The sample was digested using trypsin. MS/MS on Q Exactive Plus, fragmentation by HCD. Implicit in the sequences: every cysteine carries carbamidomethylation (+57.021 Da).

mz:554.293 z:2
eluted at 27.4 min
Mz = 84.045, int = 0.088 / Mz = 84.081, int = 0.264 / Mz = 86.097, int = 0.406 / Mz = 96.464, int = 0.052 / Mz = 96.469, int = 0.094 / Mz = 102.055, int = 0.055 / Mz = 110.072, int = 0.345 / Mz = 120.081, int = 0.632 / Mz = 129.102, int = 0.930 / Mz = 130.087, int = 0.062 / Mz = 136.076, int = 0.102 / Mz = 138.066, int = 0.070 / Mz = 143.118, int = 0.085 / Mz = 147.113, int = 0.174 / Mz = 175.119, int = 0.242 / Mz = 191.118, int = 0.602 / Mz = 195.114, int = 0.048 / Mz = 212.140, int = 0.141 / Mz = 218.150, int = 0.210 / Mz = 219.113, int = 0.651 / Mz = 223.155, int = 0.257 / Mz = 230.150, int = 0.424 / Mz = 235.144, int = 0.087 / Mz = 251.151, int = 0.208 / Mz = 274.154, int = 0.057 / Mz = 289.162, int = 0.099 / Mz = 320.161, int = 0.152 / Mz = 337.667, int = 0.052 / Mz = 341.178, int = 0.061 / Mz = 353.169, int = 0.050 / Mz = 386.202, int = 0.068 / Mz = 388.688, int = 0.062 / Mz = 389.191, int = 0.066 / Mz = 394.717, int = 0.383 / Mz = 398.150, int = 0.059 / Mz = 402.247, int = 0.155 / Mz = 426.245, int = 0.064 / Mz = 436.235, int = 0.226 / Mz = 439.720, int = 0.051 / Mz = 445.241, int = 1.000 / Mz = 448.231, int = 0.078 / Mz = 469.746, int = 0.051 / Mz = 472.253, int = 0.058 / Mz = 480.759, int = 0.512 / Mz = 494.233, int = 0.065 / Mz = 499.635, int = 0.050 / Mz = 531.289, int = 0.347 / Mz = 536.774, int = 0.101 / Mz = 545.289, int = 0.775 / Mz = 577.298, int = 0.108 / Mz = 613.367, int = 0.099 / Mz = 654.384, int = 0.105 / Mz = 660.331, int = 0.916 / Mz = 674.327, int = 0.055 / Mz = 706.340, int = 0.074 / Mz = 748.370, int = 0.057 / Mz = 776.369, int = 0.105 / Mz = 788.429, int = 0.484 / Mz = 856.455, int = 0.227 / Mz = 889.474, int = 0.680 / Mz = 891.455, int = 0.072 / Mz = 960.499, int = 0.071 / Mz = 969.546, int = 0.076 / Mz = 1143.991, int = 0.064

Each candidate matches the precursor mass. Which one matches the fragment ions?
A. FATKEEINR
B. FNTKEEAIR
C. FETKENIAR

Chosen: A (FATKEEINR).

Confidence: 0.99
Peak labels: 84.045 immonium E-H2O, 84.081 immonium K-NH3, 86.097 immonium L/I, 102.055 immonium E, 120.081 immonium F, 175.119 y1, 191.118 a2, 212.140 internal-TK-H2O, 219.113 b2, 230.150 internal-TK, 289.162 y2, 320.161 b3, 386.202 y6-NH3²⁺, 394.717 y6²⁺, 402.247 y3, 436.235 y7-H2O²⁺, 445.241 y7²⁺, 480.759 y8²⁺, 531.289 y4, 545.289 p-H2O²⁺, 577.298 b5, 660.331 y5, 706.340 b6, 788.429 y6, 889.474 y7